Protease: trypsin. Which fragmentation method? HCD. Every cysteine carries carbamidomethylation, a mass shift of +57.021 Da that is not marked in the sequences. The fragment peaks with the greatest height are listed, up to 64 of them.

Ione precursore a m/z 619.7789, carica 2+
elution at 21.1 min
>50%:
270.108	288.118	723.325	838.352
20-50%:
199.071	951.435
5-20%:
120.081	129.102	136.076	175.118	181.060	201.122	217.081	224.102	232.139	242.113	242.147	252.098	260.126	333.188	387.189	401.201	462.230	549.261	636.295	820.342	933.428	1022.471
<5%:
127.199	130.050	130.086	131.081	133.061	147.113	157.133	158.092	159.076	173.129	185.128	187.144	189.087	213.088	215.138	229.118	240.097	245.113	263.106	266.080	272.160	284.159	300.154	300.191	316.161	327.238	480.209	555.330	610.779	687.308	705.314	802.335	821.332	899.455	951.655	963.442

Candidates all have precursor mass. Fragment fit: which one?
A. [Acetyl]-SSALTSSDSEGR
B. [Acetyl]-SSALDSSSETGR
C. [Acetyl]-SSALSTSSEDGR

B
Ion types: b and y; matched: 9 for A, 14 for B and 9 for C.

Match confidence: 0.99
Peaks accounted for:
838.35,y8
270.11,b3-H2O
288.12,b3
723.33,y7
951.44,y9
199.07,b2-H2O
636.30,y6
549.26,y5
820.34,y8-H2O
217.08,b2
401.20,b4
333.19,y3
175.12,y1
462.23,y4
232.14,y2
260.13,a3
201.12,int LD-CO
933.43,y9-H2O
387.19,int SALD
1022.47,y10
159.08,int SA
229.12,int LD
821.33,y8-NH3
157.13,int AL-CO
705.31,y7-H2O
131.08,int SA-CO
272.16,int SAL
300.15,int ALD
130.05,b1
185.13,int AL
158.09,y1-NH3
189.09,a2
316.16,y3-NH3